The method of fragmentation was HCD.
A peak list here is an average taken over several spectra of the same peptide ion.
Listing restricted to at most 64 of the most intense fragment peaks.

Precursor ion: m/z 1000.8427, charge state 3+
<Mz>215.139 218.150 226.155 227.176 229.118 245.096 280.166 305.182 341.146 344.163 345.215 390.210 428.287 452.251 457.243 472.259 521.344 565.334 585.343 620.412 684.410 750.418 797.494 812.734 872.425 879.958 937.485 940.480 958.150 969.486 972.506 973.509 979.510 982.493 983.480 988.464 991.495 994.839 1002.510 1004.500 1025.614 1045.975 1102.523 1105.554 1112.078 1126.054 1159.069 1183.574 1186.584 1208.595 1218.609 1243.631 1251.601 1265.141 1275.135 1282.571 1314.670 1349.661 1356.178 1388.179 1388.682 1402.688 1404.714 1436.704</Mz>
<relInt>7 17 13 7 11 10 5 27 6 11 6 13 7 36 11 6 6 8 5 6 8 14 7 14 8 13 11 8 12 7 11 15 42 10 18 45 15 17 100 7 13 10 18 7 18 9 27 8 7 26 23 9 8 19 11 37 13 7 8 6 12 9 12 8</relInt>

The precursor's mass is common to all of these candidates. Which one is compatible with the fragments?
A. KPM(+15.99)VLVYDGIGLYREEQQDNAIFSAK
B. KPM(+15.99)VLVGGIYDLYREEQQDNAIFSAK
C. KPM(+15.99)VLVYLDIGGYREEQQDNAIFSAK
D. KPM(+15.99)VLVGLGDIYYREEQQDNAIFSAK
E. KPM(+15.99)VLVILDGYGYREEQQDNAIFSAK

E, i.e. KPM(+15.99)VLVILDGYGYREEQQDNAIFSAK. Matching b and y ions: 21 for A, 20 for B, 20 for C, 20 for D and 25 for E.

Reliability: confident, 99%
Explained peaks:
218.150: y2
226.155: b2
227.176: internal-IL
229.118: internal-LD
245.096: internal-PM(+15.99)
305.182: y3
344.163: internal-PM(+15.99)V
452.251: y4
457.243: internal-PM(+15.99)VL
472.259: b4
521.344: b5-CH4SO
565.334: y5
585.343: b5
620.412: b6-CH4SO
684.410: b6
750.418: y7
797.494: b7
940.480: b16(2+)
958.150: y25(3+)
979.510: prec-CH4SO(3+)
988.464: y17(2+)
994.839: prec-H2O(3+)
1004.500: b17(2+)
1025.614: b9
1045.975: y18(2+)
1102.523: y19(2+)
1126.054: b19(2+)
1159.069: y20(2+)
1208.595: y21(2+)
1218.609: b21(2+)
1265.141: y22(2+)
1275.135: b22(2+)
1314.670: y23(2+)
1356.178: y24-CH4SO(2+)
1388.179: y24(2+)
1388.682: y24(2+) isotope
1404.714: y25-CH4SO(2+)
1436.704: y25(2+)